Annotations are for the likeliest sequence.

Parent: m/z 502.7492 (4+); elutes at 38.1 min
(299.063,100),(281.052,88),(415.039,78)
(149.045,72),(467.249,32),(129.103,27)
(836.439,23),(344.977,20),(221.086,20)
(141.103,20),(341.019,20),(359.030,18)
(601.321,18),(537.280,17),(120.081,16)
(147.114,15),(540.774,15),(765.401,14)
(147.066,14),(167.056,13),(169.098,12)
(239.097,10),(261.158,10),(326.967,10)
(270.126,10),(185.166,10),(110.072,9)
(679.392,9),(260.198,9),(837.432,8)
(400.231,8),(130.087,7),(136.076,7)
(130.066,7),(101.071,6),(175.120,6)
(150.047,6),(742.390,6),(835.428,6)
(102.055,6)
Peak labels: 101.071 = immonium Q, 102.055 = immonium E, 110.072 = immonium H, 120.081 = immonium F, 175.120 = y1, 400.231 = y3, 537.280 = y10²⁺, 742.390 = y7
Top hit: DGNEFMLKPPHGDGLPQR
Posterior probability: 90%
Elemental formula: C87H134N26O27S
Calculated monoisotopic mass: 2006.9632 Da
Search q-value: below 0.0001
Observed mass: 2006.968 Da

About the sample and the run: Organism(s): Saccharomyces cerevisiae. Conditions of this sample: material: mitochondria; genotype: wild type; method: Orbitrap Exploris 480, DDA positive mode. The enzyme used for digestion was trypsin. The spectra were recorded with HCD fragmentation.